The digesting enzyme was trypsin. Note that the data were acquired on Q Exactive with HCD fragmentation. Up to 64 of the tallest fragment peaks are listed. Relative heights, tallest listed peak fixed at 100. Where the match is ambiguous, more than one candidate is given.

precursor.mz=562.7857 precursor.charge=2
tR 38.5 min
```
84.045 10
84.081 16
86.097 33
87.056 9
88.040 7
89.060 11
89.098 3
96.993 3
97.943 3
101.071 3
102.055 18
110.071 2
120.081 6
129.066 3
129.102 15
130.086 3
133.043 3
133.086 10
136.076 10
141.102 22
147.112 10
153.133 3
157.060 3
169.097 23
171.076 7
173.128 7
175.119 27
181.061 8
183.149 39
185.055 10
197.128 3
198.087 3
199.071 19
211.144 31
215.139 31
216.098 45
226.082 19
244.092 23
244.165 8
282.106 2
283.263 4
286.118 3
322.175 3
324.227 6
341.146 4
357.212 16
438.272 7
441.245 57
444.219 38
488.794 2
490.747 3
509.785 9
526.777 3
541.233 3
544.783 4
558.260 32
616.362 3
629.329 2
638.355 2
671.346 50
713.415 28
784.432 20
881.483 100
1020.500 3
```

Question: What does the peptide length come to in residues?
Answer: The peptide has 10 residues.

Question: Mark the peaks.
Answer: 175.119 = y1 +R, 444.219 = y4 +PGD, 558.260 = y5 +N, 671.346 = y6 +L, 784.432 = y7 +L, 881.483 = y8 +P, 441.245 = y8^2, 244.092 = b2 +NE, 341.146 = b3 +P, 541.233 = y5-NH3, 226.082 = b2-H2O, 87.056 = a1, 216.098 = a2, 183.149 = int. PL-CO, 211.144 = int. PL, 324.227 = int. PLL, 438.272 = int. PLLN, 84.045 = imm. E-H2O, 86.097 = imm. L/I, 88.040 = imm. D, 102.055 = imm. E

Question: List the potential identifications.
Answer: NEPLLNPGDR (99%)

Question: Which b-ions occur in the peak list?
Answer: b2 and b3.

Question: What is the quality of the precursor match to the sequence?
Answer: Error in ppm: -4.7 (calculated m/z 562.7884).

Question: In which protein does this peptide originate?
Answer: Disco-interacting protein 2 homolog A (Dip2a, Q8BWT5), residues 341 to 350.